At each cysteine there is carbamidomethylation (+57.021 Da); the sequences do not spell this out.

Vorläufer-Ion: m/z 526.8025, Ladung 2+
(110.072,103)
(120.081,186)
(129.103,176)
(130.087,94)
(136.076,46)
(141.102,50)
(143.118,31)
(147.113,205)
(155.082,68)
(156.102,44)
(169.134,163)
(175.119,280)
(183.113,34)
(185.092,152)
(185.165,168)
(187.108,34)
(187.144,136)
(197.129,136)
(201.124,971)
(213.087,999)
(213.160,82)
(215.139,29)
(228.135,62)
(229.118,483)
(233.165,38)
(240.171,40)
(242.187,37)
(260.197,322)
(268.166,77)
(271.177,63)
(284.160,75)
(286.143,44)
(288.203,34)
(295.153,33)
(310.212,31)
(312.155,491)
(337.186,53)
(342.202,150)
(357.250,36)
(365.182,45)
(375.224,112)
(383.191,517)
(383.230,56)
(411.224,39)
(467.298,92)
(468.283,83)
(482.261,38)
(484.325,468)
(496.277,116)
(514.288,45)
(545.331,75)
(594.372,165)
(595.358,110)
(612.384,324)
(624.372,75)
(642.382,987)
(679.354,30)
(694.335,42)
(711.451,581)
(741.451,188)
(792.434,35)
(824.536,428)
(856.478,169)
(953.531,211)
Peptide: VPDVPGIDLK (99%)
Mods: none
Elemental formula: C48H81N11O15
Mass error: -0.9 ppm
Bond coverage: 8 of 9
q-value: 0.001
Annotated peaks: [(129.103, "y1-H2O"), (130.087, "y1-NH3"), (147.113, "y1"), (169.134, "a2"), (197.129, "b2"), (242.187, "y2-H2O"), (260.197, "y2"), (268.166, "int PGI"), (284.160, "a3"), (312.155, "b3"), (342.202, "int IDL"), (375.224, "y3"), (383.191, "int PGID"), (383.230, "a4"), (411.224, "b4"), (496.277, "int PGIDL"), (545.331, "y5"), (624.372, "y6-H2O"), (642.382, "y6"), (741.451, "y7"), (856.478, "y8"), (953.531, "y9")]

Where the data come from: Organisms in this study: Spodoptera frugiperda and Trichoplusia ni. Conditions of this sample: strain: Sf21; material: cells; extract: tryptic peptides, high pH reversed-phase prefractionated; method: MaxQuant Andromeda peak list, HCD FTMS. The sample was digested using trypsin. Fragment peaks have been charge-reduced to 1+ wherever their charge could be determined.